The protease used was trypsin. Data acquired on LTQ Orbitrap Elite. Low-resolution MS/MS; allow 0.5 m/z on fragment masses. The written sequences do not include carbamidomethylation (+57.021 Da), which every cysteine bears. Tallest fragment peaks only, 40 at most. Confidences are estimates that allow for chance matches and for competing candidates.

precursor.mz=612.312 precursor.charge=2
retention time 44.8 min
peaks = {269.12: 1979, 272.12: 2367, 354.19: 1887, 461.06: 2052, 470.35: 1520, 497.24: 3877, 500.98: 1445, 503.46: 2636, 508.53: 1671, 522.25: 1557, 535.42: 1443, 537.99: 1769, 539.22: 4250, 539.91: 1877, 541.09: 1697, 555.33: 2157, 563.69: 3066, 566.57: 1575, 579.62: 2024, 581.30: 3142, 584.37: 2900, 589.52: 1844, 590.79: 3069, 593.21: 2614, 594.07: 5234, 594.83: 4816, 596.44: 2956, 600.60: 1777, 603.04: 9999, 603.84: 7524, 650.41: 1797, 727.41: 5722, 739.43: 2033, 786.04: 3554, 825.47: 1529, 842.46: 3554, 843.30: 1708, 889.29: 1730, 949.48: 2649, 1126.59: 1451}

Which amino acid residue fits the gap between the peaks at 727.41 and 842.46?
The two peaks differ by 115.05; this matches aspartate (D), residue mass 115.03.

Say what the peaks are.
727.41 (y6); 842.46 (y7); 535.42 (y9++); 1126.59 (y10); 563.69 (y10++); 269.12 (b3); 497.24 (b5); 949.48 (b9); 539.22 (b10++); 825.47 (y7-NH3); 593.21 (b6-H2O); 354.19 (a4); 603.04 (prec-H2O++); 843.30 (y7 iso1)

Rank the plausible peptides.
  PGNLDNNSHKK, probability 0.99

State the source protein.
Milk fat globule EGF and factor V/VIII domain containing (A0A8C0PTI4), residues 375 to 385; the same sequence is also encoded elsewhere (other genes: 3).